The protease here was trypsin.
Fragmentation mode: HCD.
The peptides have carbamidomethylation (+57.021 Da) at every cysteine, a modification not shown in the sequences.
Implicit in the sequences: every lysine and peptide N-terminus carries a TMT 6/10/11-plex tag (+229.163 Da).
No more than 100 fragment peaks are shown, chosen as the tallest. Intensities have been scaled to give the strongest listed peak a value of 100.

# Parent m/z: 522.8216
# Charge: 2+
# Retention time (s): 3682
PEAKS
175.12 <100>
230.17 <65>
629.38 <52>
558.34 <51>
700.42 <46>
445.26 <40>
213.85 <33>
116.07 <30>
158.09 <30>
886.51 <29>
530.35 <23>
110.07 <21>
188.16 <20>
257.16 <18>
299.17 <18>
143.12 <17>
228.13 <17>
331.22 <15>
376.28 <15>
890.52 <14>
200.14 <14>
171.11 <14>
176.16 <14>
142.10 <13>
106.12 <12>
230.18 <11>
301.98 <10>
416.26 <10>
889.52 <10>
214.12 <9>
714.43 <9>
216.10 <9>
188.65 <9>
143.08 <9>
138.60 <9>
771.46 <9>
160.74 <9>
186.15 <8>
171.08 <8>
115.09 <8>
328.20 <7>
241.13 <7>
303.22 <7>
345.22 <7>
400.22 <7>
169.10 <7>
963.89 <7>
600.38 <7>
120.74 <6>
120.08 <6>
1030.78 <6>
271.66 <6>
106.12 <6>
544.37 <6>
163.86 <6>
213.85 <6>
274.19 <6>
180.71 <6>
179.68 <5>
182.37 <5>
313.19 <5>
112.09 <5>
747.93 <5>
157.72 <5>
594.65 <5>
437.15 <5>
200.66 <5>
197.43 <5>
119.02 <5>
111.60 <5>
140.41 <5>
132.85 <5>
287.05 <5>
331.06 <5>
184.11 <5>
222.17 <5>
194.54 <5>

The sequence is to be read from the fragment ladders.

The neutral mass is 1043.629 Da for the 2+ precursor at m/z 522.8216.

From a start of water plus a proton (19.018), the y ions read from the C-terminal end:
y1 175.12: +156.10 = R
y2 274.19: +99.07 = V
y3 345.22: +71.03 = A
y4 416.26: +71.04 = A
y6 600.38: +184.12 = possibly A + L/I
y7 714.43: +114.05 = N
Last y ion to whole peptide (MH+): 330.21 = T with the terminal +229.16

From a start of one proton (1.007), the b ions read from the N-terminal end:
b1 331.22: +330.21 = T with the terminal +229.16
b2 445.26: +114.04 = N
b3 558.34: +113.08 = L/I
b4 629.38: +71.04 = A
b5 700.42: +71.04 = A
b6 771.46: +71.04 = A
MH+ minus water minus the last b ion: 255.17 = possibly R + V

The peptide comes out as TNLAAAVR, calculated mass 1043.629 Da. These steps cannot tell L from I.

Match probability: 0.99
Assignments: {"y1": 175.12, "tag ion": 230.17, "b4": 629.38, "b3": 558.34, "b5": 700.42, "b2": 445.26, "y1-17": 158.09, "a3": 530.35, "y2-17": 257.16, "int(NLA)": 299.17, "int(AV-28)": 143.12, "int(NL)": 228.13, "b1": 331.22, "int(NL-28)": 200.14, "int(AV)": 171.11, "y4": 416.26, "int(AAA)": 214.12, "y7": 714.43, "int(AA)": 143.08, "b6": 771.46, "int(AA-28)": 115.09, "y3-17": 328.20, "a1": 303.22, "y3": 345.22, "y6": 600.38, "y2": 274.19, "int(AAAV)": 313.19, "imm R-17": 112.09}